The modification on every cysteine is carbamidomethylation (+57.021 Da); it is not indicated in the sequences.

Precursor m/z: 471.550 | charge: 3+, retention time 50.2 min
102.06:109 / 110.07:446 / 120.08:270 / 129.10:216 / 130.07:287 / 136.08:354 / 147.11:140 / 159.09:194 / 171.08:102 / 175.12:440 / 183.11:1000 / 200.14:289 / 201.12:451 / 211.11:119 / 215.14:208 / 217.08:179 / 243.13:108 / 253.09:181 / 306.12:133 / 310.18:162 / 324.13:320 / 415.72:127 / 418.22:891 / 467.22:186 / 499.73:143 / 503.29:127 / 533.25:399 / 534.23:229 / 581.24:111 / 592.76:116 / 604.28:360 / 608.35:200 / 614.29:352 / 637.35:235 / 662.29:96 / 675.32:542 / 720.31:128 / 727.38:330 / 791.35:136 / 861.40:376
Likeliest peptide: EVADHWAADGWR [confident]
Modifications: none; Chemical formula: C63H85N19O19; Calculated mass: 1411.6269 Da; Explained intensity: 52%; Bonds covered: 8 of 11; Protein match: Calmegin (CLGN, O14967); Organism: Homo sapiens; Neutral mass: 1411.628 Da
Identified fragments: 102.06 a(1), 110.07 Imm-H, 159.09 Imm-W, 175.12 y(1), 201.12 a(2), 211.11 b(2)-H2O, 253.09 internal DH, 324.13 internal ADH, 418.22 y(3), 499.73 y(8)^2, 533.25 y(4), 534.23 b(5)-H2O, 592.76 y(10)^2, 604.28 y(5), 675.32 y(6), 720.31 b(6)-H2O, 791.35 b(7)-H2O, 861.40 y(7)

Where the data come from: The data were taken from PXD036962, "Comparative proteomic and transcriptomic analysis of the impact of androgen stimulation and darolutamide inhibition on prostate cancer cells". organism=Homo sapiens. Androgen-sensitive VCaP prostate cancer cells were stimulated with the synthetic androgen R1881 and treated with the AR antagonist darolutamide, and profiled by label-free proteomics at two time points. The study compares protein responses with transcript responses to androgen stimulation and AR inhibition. Sample conditions: strain: VCaP; material: prostate cancer cell line. Proteolysis was carried out with trypsin. MS2 spectra: HCD, acquired on Q Exactive Plus.